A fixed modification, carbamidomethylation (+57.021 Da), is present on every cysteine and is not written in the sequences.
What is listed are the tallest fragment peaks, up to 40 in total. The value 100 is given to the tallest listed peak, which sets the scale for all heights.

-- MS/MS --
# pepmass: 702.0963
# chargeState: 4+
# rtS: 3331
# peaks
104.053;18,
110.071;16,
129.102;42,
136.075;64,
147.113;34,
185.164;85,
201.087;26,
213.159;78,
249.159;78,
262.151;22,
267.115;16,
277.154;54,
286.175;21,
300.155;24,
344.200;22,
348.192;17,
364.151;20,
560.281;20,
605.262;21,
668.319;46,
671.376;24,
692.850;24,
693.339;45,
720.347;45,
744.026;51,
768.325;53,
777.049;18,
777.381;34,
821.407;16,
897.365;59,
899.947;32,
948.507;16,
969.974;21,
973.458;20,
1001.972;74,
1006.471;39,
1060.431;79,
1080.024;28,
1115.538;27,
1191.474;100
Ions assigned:
104.053: imm(M)
110.071: imm(H)
129.102: y(1)-H2O
136.075: imm(Y)
147.113: y(1)
201.087: int. AE
249.159: a(2)
277.154: b(2)
286.175: int. LTA
300.155: int. AEV
348.192: b(3)
364.151: int. YAE
668.319: y(20)+++
671.376: y(7)
720.347: y(22)+++
744.026: y(23)+++
777.049: y(24)+++
777.381: y(24)+++ iso1
899.947: y(18)++
969.974: y(20)-CH4SO++
973.458: y(19)++
1001.972: y(20)++
1080.024: y(22)++
1115.538: y(23)++
Sequence: IYAEVAGVGM(ox)SADAHHLTASHPEGLGAK
Assignment confidence: fairly high, 90%
Other contenders: none in contention
Chemical formula: C121H189N35O40S
Monoisotopic mass: 2804.3552 Da
Explained intensity: 55%
Bond coverage: 10 of 27
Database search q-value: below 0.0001
Precursor neutral mass: 2804.356 Da
Residues whose order the peaks leave open: I1-Y2, G7-V8, S11-H21, P22-A27
Probable co-eluting peptide: VIMYEYNGGDSR, 2+, precursor 702.31. Ions: b(2) 213.159, y(2) 262.151, b(3) 344.200, y(6) 605.262, y(7) 768.325, y(8) 897.365, y(9) 1060.431, y(10) 1191.474

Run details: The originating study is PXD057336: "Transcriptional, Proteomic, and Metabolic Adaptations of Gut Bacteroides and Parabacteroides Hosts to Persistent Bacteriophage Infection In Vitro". The protease used was trypsin. Spectra from Orbitrap Exploris 480, fragmentation method HCD.